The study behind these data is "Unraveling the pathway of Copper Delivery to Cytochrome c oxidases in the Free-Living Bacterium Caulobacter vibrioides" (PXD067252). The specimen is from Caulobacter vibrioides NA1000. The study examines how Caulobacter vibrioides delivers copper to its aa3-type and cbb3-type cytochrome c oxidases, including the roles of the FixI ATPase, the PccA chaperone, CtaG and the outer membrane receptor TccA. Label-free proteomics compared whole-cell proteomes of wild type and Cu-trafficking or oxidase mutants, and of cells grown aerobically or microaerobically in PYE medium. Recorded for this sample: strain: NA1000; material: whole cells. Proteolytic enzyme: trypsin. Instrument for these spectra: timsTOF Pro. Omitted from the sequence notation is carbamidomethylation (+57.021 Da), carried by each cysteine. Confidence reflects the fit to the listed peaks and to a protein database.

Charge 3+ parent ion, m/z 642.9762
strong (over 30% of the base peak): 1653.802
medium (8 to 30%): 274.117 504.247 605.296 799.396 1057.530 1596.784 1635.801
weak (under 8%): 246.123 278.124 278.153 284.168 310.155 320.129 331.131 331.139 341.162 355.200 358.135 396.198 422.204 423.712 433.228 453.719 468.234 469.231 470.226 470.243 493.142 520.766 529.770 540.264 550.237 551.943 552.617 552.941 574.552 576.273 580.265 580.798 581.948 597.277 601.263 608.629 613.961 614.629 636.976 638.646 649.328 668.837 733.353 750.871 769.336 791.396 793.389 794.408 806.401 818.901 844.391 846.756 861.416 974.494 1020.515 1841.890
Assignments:
278.15 → y2
504.25 → y4
605.30 → y5
733.35 → y6
861.42 → y7
1057.53 → y9
1596.78 → y14
1653.80 → y15
613.96 → y16+++
274.12 → b2
331.14 → b3
769.34 → b7
844.39 → y7-NH3
422.20 → y7-H2O++
1635.80 → y15-H2O
818.90 → y15-NH3++
246.12 → a2
636.98 → precursor-H2O+++
341.16 → internal WGP
Proposed peptide: SWGPFGHTPVQQTPEMK
Confidence in the match: very high
Modified residues: none; Elemental formula: C87H127N23O25S; Intensity explained: 68%; Cleavages seen: 10 of 16; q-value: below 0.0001; Protein: Uncharacterized protein (CCNA_02345, A0A0H3C9K9); Residues: 26-42; Species: Caulobacter vibrioides; Precursor neutral mass: 1925.907 Da; Order not fixed by the main ion series: P4-H7, P9-V10, P14-E15, M16-K17